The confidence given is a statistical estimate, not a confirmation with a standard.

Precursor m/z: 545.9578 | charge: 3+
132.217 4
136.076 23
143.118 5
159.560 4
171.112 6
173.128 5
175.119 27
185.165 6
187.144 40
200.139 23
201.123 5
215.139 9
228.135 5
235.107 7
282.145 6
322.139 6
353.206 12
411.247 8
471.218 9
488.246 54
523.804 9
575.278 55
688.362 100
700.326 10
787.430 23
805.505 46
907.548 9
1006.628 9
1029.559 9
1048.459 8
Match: TISAYAELVISPSER
Chance of being right: 0.99
Modified residues: none
Elemental formula: C72H118N18O25
Monoisotopic mass: 1634.8516 Da
Mass error: +0.0 ppm
Cleavages seen: 7 of 14
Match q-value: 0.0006
Protein's organism: Mus musculus
Order taken from the database: T1-I2, S3-A6, E7-L8, P12-E14
What each peak is:
132.217 4 ?
136.076 23 imm(Y)
143.118 5 ?
159.560 4 ?
171.112 6 ?
173.128 5 internal IS-CO
175.119 27 y1
185.165 6 ?
187.144 40 a2
200.139 23 ?
201.123 5 internal IS
215.139 9 b2
228.135 5 ?
235.107 7 internal AY
282.145 6 ?
322.139 6 internal SAY
353.206 12 ?
411.247 8 ?
471.218 9 y4-NH3
488.246 54 y4
523.804 9 ?
575.278 55 y5
688.362 100 y6
700.326 10 ?
787.430 23 y7
805.505 46 ?
907.548 9 ?
1006.628 9 ?
1029.559 9 y9
1048.459 8 ?

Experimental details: The sample derives from Mus musculus. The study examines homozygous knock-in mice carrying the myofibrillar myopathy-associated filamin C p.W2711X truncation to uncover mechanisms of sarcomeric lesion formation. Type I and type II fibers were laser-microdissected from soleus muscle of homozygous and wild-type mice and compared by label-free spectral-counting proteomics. Sample conditions: material: soleus muscle fiber sarcoplasm, laser-microdissected; extract: tryptic digest. Digestion protease: trypsin. The instrument in this experiment was Q Exactive.